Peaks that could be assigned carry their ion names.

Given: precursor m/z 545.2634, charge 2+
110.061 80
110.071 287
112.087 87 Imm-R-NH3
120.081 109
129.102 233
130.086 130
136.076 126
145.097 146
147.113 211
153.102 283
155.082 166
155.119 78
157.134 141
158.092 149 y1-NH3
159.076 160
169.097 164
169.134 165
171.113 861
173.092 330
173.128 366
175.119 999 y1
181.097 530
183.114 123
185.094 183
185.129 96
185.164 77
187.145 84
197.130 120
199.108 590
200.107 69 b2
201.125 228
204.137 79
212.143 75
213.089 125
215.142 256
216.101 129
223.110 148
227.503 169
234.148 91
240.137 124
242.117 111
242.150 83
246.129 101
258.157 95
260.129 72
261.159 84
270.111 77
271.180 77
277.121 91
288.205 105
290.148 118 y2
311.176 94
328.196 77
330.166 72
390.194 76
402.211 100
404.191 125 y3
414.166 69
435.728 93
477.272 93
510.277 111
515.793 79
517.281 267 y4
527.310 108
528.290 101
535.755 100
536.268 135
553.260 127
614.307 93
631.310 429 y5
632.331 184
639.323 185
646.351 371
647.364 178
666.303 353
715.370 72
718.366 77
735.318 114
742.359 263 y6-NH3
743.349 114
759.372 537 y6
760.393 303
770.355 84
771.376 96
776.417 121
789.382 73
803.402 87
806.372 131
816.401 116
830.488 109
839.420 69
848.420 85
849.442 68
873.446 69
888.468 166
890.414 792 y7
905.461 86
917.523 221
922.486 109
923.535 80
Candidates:
* QAMQNLNDR [0.90]
Modified residues: none
Molecular formula: C42H72N16O16S
Theoretical neutral mass: 1088.5033 Da
Precursor error: +8.2 ppm
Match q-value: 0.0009
Protein match: Keratin 24 (KRT24, F1MFW9)
Position in protein: 142-150
Species: Bos taurus
Precursor neutral mass: 1088.512 Da

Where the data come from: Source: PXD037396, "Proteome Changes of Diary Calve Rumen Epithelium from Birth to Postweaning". Species: Bos taurus. Sample conditions: strain: Holstein; material: rumen epithelium. Digest: trypsin. Measured on Q Exactive HF (HCD).